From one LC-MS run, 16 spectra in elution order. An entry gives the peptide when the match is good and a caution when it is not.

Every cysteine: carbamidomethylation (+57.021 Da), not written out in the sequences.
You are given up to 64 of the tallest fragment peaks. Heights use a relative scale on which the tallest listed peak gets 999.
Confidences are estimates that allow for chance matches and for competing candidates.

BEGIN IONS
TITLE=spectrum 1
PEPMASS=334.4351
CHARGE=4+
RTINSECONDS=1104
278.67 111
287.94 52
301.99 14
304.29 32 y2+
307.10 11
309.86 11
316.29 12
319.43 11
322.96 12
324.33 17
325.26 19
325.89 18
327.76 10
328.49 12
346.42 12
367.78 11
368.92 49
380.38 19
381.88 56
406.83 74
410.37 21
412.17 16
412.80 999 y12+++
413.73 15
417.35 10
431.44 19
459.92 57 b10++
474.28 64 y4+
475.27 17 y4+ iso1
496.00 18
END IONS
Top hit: VPDKGGHAVGLER (prob. 99%)
PTMs: none; Molecular formula: C57H95N19O18; Bond coverage: 4 of 12; Measured neutral mass: 1333.711 Da

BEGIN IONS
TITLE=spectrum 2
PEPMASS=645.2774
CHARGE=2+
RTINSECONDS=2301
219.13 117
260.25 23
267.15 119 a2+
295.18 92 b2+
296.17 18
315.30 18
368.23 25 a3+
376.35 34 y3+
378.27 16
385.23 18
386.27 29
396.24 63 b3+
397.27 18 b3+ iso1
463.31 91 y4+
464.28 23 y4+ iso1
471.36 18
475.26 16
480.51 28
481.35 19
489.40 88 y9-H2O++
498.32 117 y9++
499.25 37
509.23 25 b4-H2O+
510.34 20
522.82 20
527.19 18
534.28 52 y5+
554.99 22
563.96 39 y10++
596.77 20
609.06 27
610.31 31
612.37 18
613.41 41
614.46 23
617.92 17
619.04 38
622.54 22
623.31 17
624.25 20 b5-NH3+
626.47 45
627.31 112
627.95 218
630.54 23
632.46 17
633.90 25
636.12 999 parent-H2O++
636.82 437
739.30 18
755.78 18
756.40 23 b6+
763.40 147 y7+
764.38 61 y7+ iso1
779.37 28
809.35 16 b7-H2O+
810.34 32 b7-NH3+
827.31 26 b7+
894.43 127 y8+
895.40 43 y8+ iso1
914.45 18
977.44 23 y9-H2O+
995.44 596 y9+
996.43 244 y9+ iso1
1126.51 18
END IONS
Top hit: YMTMNDASTQK (prob. 99%)
PTMs: none; Molecular formula: C52H84N14O20S2; Bond coverage: 7 of 10; Measured neutral mass: 1288.540 Da

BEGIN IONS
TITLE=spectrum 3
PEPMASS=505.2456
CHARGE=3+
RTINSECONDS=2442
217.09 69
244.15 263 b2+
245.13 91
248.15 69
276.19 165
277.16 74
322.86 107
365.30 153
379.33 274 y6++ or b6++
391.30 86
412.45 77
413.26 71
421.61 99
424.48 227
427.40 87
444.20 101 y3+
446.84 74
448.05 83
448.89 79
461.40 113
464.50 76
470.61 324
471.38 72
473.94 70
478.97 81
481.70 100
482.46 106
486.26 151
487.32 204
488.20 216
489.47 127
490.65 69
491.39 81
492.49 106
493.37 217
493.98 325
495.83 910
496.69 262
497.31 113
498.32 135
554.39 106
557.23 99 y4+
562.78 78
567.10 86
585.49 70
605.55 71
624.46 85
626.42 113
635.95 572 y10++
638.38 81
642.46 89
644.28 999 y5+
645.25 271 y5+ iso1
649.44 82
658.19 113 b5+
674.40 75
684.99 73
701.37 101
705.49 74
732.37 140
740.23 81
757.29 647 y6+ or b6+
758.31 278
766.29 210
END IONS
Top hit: NEHYNVISLCHK (prob. 99%)
PTMs: only the fixed ones; Molecular formula: C65H100N20O20S; Bond coverage: 5 of 11; Measured neutral mass: 1512.715 Da

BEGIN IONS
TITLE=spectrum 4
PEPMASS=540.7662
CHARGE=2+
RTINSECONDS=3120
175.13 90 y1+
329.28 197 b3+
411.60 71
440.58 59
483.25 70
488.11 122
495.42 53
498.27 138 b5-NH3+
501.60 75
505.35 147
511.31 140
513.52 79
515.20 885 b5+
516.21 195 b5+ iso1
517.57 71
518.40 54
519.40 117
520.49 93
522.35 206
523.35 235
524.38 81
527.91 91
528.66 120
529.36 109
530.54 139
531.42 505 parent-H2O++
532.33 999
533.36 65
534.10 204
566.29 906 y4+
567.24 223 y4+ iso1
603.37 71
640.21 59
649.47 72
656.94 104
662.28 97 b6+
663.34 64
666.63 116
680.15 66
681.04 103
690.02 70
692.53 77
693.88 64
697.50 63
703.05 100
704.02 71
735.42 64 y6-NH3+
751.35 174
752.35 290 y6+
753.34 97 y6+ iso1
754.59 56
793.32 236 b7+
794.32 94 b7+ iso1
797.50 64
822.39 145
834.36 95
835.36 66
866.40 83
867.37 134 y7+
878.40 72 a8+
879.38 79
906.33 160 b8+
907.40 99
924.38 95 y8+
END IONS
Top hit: RGDADFMIR (prob. 99%)
PTMs: none; Molecular formula: C45H73N15O14S; Bond coverage: 7 of 8; Measured neutral mass: 1079.518 Da

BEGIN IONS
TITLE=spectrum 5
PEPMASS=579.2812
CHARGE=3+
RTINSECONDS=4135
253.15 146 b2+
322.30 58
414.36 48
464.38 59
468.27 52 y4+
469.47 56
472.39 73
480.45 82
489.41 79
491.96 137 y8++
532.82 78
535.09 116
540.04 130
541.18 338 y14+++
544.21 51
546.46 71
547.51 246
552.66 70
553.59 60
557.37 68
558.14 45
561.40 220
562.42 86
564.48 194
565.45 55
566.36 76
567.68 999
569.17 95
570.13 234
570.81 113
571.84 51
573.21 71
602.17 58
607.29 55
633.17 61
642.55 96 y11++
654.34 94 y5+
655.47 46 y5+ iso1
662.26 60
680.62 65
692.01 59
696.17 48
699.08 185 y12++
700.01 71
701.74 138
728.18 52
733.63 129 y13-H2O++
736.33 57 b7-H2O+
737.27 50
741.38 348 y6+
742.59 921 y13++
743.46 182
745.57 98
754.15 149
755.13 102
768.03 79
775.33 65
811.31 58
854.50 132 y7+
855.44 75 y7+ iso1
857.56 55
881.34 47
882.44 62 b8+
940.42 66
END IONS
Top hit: DHSIEGDKLSWSAYK (prob. 99%)
PTMs: none; Molecular formula: C77H114N20O26; Bond coverage: 9 of 14; Measured neutral mass: 1734.822 Da

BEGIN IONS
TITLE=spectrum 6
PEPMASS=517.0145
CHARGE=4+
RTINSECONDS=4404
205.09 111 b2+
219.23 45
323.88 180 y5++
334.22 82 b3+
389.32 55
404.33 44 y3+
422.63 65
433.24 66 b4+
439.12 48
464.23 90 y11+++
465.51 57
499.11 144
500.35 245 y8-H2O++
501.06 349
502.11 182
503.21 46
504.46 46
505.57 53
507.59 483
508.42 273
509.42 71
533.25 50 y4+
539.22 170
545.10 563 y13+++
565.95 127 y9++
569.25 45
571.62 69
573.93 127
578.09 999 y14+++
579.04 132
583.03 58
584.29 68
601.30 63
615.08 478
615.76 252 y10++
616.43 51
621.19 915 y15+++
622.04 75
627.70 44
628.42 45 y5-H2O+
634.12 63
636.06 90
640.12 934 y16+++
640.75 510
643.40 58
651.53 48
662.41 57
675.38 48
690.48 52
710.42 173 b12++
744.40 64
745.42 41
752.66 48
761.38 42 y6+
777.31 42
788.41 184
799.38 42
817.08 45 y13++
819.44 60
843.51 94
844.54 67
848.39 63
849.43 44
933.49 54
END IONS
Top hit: FGEVENCVLKQDLETKR (prob. 99%)
PTMs: only the fixed ones; Molecular formula: C88H145N25O30S; Bond coverage: 11 of 16; Measured neutral mass: 2064.029 Da

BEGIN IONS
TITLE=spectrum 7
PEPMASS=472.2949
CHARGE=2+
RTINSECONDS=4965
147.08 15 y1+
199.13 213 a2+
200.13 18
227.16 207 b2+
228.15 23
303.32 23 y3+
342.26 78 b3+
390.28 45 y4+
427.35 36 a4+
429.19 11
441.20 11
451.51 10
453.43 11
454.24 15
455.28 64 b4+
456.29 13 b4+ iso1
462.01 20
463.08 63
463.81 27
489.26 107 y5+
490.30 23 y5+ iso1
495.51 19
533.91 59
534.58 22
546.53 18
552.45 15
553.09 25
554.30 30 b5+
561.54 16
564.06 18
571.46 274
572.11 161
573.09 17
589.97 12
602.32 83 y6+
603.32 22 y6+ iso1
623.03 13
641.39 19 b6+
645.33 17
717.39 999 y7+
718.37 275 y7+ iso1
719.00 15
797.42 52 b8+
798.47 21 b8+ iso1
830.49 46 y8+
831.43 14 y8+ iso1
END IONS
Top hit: LLDIVSGVK (prob. 99%)
PTMs: none; Molecular formula: C43H78N10O13; Bond coverage: 7 of 8; Measured neutral mass: 942.575 Da

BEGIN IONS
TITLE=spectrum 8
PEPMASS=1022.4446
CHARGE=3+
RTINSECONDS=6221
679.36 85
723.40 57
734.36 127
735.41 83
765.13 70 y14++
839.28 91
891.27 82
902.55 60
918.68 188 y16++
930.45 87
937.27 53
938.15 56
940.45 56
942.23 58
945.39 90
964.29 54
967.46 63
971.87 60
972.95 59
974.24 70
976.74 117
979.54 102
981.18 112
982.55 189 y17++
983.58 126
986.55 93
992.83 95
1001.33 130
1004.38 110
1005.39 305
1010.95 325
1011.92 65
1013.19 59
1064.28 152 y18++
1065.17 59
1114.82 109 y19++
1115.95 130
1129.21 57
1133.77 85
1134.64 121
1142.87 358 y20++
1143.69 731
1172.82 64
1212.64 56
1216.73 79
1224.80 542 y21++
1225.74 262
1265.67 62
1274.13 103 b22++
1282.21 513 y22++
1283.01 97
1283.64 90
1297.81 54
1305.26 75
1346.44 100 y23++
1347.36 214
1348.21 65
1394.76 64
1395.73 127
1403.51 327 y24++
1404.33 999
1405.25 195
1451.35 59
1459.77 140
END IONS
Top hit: MQNEDYGTYQCFATNDYGTSLSKPFK (prob. 85%); else MQNEDYGTYQCFATNDYGTSISKPFK (prob. 5%)
Mass alone cannot separate the I and L versions.
PTMs: only the fixed ones; Molecular formula: C134H193N33O46S2; Bond coverage: 11 of 25; Measured neutral mass: 3064.312 Da

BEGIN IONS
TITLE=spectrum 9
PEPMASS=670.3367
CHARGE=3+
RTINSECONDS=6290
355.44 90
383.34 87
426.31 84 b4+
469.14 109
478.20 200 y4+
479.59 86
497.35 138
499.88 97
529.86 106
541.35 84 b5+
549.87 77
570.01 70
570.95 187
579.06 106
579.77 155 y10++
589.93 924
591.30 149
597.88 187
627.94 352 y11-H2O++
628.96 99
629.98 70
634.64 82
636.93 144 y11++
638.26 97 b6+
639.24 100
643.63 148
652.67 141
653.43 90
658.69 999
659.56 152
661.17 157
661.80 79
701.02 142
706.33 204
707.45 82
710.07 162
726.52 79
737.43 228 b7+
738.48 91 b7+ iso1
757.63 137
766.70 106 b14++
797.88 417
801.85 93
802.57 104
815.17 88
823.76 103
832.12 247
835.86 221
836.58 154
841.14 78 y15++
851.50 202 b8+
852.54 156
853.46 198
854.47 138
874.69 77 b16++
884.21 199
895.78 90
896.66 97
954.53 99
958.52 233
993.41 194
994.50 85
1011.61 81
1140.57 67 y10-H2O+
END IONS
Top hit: SIKPDPVNLGTFDFDTSR (prob. 95%)
PTMs: none; Molecular formula: C89H137N23O30; Bond coverage: 8 of 17; Measured neutral mass: 2007.988 Da

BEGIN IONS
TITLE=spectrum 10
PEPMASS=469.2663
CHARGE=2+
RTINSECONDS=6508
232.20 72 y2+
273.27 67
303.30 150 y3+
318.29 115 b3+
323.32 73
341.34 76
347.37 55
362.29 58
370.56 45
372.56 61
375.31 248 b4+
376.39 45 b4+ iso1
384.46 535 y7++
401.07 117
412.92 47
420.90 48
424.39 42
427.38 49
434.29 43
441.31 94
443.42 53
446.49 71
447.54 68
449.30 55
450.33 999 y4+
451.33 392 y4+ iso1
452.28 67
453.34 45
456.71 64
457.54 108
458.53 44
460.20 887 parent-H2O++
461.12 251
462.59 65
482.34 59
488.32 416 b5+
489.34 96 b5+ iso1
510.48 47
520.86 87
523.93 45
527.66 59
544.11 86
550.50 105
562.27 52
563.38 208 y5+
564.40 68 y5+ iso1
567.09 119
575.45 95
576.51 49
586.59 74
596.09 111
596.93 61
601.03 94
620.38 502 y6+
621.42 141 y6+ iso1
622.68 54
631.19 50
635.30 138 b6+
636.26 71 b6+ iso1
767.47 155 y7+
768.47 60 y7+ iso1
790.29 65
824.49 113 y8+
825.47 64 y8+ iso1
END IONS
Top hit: LGFGIFAGR (prob. 99%)
PTMs: none; Molecular formula: C45H68N12O10; Bond coverage: 7 of 8; Measured neutral mass: 936.518 Da

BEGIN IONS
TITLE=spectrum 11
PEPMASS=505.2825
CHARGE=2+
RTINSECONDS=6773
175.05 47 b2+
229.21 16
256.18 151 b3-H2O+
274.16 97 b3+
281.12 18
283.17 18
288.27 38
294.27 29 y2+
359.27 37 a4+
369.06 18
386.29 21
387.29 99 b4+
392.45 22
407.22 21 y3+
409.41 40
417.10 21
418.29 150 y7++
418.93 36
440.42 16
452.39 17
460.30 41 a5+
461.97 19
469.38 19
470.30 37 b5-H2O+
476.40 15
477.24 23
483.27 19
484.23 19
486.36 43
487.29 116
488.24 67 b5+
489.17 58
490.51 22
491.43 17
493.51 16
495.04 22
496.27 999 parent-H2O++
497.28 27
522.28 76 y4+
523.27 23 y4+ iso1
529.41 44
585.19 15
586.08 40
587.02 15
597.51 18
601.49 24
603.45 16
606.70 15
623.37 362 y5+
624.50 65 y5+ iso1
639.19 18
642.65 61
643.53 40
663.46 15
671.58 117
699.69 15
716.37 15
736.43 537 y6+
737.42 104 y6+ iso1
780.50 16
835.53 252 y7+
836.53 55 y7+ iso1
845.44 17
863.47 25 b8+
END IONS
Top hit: SSVLTDLFK (prob. 99%)
PTMs: none; Molecular formula: C46H76N10O15; Bond coverage: 7 of 8; Measured neutral mass: 1008.550 Da

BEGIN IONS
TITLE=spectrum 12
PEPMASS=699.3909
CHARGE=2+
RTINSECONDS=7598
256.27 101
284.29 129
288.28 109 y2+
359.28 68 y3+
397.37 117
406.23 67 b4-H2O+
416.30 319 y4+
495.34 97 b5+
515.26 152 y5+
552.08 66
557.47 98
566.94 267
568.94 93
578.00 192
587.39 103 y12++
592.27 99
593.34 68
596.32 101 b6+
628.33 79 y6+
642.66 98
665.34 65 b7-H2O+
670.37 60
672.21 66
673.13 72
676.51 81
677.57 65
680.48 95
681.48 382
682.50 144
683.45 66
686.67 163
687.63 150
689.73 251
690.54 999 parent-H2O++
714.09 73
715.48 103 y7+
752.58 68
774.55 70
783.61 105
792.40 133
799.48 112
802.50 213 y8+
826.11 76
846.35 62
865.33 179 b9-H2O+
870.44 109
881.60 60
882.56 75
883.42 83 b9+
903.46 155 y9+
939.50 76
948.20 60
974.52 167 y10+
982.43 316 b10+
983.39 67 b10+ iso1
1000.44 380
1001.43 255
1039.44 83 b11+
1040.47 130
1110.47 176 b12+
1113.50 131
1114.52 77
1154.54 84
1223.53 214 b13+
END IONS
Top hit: [Gln->pyro-Glu]-QLAQATSSLVGAIR (prob. 99%)
PTMs: cyclisation to pyroglutamate on the N-terminus; Molecular formula: C60H104N18O20; Bond coverage: 11 of 13; Measured neutral mass: 1396.767 Da

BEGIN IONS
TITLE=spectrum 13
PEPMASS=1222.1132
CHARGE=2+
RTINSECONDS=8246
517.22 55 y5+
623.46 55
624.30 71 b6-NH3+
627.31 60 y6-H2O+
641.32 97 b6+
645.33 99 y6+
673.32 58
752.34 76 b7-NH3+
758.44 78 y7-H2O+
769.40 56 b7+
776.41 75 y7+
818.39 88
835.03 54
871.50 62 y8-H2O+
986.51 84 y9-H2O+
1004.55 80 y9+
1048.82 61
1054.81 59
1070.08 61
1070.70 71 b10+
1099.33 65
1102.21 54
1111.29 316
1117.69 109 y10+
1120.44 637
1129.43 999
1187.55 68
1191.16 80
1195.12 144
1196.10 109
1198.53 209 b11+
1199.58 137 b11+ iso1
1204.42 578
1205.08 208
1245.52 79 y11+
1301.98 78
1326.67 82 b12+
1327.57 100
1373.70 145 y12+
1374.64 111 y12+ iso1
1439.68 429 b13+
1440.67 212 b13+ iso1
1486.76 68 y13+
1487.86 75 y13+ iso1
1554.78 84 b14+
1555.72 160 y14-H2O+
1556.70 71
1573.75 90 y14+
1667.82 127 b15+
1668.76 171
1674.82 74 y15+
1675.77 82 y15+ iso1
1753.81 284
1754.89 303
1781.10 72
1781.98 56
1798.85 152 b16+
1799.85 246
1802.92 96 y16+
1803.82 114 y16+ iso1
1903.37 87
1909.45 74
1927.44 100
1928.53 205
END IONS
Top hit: ENLGQVQTSLQQLDLMQTQTPA (prob. 99%)
PTMs: none; Molecular formula: C102H171N29O38S; Bond coverage: 12 of 21; Measured neutral mass: 2442.212 Da

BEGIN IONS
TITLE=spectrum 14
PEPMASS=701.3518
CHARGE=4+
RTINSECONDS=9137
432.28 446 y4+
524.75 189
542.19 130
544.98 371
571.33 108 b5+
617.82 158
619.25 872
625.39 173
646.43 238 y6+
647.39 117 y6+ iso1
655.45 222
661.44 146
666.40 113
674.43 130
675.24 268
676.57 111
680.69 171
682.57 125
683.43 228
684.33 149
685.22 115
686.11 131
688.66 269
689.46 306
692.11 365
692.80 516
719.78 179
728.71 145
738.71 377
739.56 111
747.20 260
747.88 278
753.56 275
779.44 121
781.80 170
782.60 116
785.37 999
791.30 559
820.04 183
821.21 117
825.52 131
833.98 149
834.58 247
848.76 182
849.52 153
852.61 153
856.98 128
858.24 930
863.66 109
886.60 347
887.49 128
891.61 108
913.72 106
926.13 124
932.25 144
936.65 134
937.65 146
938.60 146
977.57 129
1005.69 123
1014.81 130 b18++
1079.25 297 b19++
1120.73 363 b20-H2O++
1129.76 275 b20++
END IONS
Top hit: VLDNESYLLNMPHGLPSFETIEAGR (prob. 90%)
PTMs: none; Molecular formula: C124H192N32O40S; Bond coverage: 5 of 24; Measured neutral mass: 2801.378 Da

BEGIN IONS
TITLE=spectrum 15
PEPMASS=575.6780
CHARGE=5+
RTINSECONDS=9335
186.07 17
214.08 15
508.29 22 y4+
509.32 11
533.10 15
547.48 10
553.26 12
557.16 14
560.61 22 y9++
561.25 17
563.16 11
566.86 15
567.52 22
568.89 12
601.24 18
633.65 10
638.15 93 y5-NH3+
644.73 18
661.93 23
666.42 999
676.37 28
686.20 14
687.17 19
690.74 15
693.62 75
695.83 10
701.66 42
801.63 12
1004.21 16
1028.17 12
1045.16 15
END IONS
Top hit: NVLFSHLDDNERSDIFDAMFPVHR (prob. 60%)
Measured neutral mass: 2873.354 Da

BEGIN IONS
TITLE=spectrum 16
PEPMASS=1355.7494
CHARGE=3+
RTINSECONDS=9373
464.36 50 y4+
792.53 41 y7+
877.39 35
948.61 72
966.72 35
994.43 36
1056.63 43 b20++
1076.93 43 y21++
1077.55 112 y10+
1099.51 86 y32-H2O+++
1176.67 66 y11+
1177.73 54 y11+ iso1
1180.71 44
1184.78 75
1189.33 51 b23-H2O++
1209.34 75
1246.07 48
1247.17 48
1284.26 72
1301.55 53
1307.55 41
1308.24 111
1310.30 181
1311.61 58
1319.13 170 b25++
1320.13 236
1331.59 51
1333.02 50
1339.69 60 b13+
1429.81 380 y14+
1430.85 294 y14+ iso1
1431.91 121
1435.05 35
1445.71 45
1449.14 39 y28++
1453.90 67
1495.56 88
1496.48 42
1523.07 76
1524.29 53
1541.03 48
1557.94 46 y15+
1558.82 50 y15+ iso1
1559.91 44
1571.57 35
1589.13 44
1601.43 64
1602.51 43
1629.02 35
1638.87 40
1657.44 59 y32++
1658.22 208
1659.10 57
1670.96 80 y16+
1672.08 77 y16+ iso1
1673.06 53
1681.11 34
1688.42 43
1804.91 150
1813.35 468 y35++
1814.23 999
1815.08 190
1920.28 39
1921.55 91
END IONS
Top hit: QVNVPTINGVFGILPQHVPTLAVLQPGVVSVVVNDSETK (prob. 90%)
PTMs: none; Molecular formula: C184H302N48O55; Bond coverage: 13 of 38; Measured neutral mass: 4064.226 Da

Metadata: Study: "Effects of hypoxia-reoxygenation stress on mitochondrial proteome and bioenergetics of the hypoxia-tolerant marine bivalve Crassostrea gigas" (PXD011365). Sample: Magallana gigas. The sample: material: gill mitochondria; extract: phosphoprotein-enriched mitochondrial proteins. Proteins were proteolysed with trypsin. Fragmentation mode: CID. Fragment masses are of low resolution, good to about 0.5 m/z.